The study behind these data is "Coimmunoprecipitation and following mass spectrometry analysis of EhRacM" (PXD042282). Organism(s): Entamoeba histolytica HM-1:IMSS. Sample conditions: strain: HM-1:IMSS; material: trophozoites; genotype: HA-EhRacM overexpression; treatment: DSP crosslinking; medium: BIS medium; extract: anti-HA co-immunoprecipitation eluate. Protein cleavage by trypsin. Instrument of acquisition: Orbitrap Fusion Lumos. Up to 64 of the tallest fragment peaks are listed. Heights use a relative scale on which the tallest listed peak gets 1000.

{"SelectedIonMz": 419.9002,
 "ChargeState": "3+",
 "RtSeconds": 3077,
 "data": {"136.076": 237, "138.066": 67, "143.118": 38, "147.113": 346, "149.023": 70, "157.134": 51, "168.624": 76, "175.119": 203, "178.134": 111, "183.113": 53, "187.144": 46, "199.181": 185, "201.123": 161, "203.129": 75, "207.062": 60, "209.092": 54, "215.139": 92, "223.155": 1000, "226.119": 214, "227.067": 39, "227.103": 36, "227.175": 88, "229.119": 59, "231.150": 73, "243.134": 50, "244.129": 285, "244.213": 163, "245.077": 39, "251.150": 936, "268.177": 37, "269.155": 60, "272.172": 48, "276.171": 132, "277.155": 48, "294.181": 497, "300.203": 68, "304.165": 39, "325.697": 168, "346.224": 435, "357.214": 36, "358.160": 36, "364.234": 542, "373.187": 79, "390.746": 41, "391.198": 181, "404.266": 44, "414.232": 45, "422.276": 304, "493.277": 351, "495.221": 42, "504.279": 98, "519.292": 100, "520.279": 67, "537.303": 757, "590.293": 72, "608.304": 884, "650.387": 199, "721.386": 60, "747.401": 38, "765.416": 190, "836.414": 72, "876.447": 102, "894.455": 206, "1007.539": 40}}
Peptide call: HIIEDLDKFK (prob. 0.99)
Elemental formula: C58H92N14O17; Calculated mass: 1256.6765 Da; Backbone bonds with an ion: 8 of 9; Measured neutral mass: 1256.679 Da
Interpreted peaks: 147.113 = y1 | 199.181 = internal II-CO | 201.123 = internal DL-CO | 203.129 = y3-NH3^2+ | 215.139 = internal IE-CO | 223.155 = a2 | 227.067 = internal ED-H2O | 227.175 = internal II | 229.119 = internal DL | 243.134 = internal IE | 244.129 = internal DK | 245.077 = internal ED | 251.150 = b2 | 269.155 = y4^2+ | 276.171 = y2-H2O | 277.155 = y2-NH3 | 294.181 = y2 | 325.697 = y5^2+ | 346.224 = b3-H2O | 357.214 = internal LDK | 358.160 = internal IED | 364.234 = b3 | 391.198 = internal DKF | 404.266 = y3-H2O | 422.276 = y3 | 493.277 = b4 | 504.279 = y8^2+ | 519.292 = y4-H2O | 520.279 = y4-NH3 | 537.303 = y4 | 590.293 = b5-H2O | 608.304 = b5 | 650.387 = y5 | 721.386 = b6 | 747.401 = y6-H2O | 765.416 = y6 | 836.414 = b7 | 876.447 = y7-H2O | 894.455 = y7 | 1007.539 = y8